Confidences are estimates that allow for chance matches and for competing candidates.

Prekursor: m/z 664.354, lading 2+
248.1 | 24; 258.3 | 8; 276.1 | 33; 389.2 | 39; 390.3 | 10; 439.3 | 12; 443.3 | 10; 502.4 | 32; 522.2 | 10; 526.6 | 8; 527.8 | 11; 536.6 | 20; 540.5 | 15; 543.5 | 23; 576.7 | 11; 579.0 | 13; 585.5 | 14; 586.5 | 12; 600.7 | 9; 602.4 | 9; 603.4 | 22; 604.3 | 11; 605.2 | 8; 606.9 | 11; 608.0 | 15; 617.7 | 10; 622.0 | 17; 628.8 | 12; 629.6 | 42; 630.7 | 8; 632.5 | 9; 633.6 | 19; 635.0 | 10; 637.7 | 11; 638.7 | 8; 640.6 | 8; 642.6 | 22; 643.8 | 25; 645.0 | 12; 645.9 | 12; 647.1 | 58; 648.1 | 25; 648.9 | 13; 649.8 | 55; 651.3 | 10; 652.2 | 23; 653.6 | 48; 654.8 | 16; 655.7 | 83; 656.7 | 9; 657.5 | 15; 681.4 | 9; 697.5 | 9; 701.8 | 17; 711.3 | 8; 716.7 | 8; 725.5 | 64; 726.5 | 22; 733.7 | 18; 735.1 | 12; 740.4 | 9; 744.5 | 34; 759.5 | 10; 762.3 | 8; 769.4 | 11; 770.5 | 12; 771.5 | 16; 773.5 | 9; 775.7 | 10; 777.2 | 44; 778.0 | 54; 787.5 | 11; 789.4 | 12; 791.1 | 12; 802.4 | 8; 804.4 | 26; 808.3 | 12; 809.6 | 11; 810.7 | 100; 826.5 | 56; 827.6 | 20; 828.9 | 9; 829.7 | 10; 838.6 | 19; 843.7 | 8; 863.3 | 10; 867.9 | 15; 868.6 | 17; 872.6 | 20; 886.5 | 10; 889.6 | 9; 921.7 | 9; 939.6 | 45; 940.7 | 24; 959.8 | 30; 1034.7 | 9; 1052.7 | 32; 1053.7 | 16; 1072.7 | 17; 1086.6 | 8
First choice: [Carbamidomethyl]-AFIITGQTYTR [0.55]; else none of these [0.45]
Observed mass: 1326.693 Da
Peak labels:
655.7,precursor-H2O^2+
725.5,y6
826.5,y7
939.6,y8
389.2,b3
276.1,b2 or y2
502.4,b4
1052.7,y9
248.1,a2
940.7,y8 13C
603.4,b5
726.5,y6 13C
872.6,b8-NH3
827.6,y7 13C
771.5,b7-NH3
1053.7,y9 13C
540.5,y4
585.5,b5-H2O
439.3,y3
770.5,b7-H2O
604.3,b5 13C
390.3,b3 13C
889.6,b8
258.3,b2-H2O or y2-H2O

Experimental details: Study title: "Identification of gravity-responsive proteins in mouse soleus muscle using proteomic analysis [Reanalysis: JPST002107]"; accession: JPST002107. Origin (species): Mus musculus. Cleavage enzyme: trypsin. The data come from LTQ Orbitrap Elite. Fragment masses are of low resolution, good to about 0.5 m/z.